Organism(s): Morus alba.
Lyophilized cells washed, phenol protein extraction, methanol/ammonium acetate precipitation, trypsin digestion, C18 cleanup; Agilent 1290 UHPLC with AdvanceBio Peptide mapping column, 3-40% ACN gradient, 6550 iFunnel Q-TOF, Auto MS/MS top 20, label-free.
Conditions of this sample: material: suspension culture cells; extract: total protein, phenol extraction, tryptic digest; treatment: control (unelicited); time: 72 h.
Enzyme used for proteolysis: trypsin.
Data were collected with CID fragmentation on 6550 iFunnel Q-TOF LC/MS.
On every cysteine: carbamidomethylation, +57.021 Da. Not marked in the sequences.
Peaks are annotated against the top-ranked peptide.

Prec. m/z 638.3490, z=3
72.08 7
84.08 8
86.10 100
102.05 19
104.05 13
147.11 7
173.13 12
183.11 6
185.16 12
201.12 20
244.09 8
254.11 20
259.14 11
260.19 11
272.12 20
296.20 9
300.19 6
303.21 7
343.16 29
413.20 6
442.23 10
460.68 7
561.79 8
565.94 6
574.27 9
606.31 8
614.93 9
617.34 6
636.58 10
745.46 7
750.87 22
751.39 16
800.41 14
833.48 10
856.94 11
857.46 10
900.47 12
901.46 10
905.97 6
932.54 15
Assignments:
72.08 immonium V
84.08 immonium K-NH3
86.10 immonium L/I
102.05 immonium E
104.05 immonium M
147.11 y1
173.13 a2
183.11 b2-H2O
201.12 b2
244.09 internal-NE
296.20 b3-H2O
300.19 internal-SLV
303.21 y2
343.16 internal-VNE
745.46 y6
750.87 y12++
800.41 y13++
856.94 y14++
900.47 y15++
Rank 1: LSLVNEMYFAITLDRK (confidence 90%)
Calculated monoisotopic mass: 1912.0128 Da
Precursor mass error: +6.4 ppm
Bond coverage: 7 of 15
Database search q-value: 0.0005
From protein: Succinate--CoA ligase [ADP-forming] subunit beta, mitochondrial (L484_005931, W9R0G6)
Neutral mass: 1912.025 Da
Stretches of unproven order: N5-A10, I11-D14